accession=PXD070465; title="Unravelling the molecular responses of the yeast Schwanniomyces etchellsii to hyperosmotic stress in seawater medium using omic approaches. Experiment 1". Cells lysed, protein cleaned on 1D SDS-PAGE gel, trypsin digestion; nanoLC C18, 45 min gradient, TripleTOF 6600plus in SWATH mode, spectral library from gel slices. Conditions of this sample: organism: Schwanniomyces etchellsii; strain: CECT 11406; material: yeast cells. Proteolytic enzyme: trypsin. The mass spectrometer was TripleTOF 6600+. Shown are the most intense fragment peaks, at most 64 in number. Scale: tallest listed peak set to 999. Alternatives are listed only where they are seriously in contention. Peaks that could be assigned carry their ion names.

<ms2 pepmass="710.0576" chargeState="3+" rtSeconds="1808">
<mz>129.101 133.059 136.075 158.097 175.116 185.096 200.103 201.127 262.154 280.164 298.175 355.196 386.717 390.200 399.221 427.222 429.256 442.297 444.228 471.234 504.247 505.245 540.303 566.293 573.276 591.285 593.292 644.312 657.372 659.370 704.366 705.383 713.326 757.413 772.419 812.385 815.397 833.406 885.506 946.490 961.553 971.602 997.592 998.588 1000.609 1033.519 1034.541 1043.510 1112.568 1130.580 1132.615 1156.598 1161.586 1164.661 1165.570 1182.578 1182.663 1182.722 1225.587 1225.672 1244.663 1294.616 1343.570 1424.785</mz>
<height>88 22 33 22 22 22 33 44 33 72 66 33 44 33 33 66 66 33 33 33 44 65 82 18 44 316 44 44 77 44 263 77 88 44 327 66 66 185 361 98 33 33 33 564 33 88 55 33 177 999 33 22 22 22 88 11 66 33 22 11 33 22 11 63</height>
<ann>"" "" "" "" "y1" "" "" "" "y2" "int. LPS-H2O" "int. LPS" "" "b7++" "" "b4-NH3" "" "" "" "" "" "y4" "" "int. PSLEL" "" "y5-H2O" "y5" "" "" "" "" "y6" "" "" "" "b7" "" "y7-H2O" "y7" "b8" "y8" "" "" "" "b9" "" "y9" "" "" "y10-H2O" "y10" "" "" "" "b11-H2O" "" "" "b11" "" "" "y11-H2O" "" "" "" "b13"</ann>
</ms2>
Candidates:
1. KISSIQDILPSLELSNQSR [99%]
Modified residues: none; Monoisotopic mass: 2127.1535 Da; Error: -1.2 ppm; Share of listed intensity explained: 71%; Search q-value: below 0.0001; Observed mass: 2127.151 Da; Order not shown by the fragments: K1-D7, N16-Q17